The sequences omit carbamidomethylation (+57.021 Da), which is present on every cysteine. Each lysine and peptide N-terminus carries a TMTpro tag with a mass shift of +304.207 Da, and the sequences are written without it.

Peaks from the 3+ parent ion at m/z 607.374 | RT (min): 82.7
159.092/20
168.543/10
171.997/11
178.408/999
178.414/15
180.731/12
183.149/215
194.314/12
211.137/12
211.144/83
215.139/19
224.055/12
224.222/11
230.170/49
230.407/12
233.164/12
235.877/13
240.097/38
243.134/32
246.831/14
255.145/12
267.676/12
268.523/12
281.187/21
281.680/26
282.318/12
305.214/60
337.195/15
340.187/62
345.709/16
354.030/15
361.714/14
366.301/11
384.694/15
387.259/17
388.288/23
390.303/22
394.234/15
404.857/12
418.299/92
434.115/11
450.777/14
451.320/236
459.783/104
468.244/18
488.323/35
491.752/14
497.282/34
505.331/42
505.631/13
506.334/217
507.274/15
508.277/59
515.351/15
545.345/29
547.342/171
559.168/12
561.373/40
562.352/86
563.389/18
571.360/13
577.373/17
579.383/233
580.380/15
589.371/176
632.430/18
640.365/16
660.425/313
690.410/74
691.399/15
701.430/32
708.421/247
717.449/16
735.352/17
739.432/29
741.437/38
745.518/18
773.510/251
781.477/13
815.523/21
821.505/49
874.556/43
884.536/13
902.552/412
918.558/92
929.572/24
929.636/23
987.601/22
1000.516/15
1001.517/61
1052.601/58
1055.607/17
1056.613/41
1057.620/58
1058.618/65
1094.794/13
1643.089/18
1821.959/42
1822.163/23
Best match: LELLEPIEQK
Estimated probability: 0.99
PTMs: only the fixed ones
Chemical formula: C71[13C]14H144N14[15N]4O24
Monoisotopic mass: 1819.0952 Da
Bonds covered: 9 of 9
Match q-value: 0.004
Organism: Homo sapiens
Measured neutral mass: 1819.100 Da
Peptide ends: one end was not made by the enzyme
Stretches of unproven order: none
Peaks accounted for:
  451.32 y1 +K
  579.38 y2 +Q
  708.42 y3 +E
  821.51 y4 +I
  918.56 y5 +P
  459.78 y5^2+
  418.30 b1 +L
  547.34 b2 +E
  660.43 b3 +L
  773.51 b4 +L
  902.55 b5 +E
  562.35 y2-17
  281.68 y2-17^2+
  690.41 y3-18
  691.40 y3-17
  345.71 y3-18^2+
  450.78 y5-18^2+
  884.54 b5-18
  390.30 a1
  632.43 a3
  745.52 a4
  874.56 a5
  183.15 int PI-28
  211.14 int PI
  215.14 int EL-28
  243.13 int EL
  340.19 int LEP
  468.24 int PIEQ
  305.21 intact tag

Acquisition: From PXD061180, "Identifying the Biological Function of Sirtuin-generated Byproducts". Source organism: Homo sapiens. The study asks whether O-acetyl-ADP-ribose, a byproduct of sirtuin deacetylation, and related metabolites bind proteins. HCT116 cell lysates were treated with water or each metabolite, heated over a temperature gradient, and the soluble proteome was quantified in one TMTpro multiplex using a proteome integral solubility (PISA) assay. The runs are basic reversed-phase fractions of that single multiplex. Conditions of this sample: strain: HCT116; material: cell lysate; extract: soluble fraction after 48-58 °C heat gradient; multiplexed treatments: water control, O-acetyl-ADP-ribose, ADP-ribose, nicotinamide, NAD, AMP (1 mM each). Protease: trypsin. Which instrument and fragmentation? Orbitrap Fusion Lumos and HCD.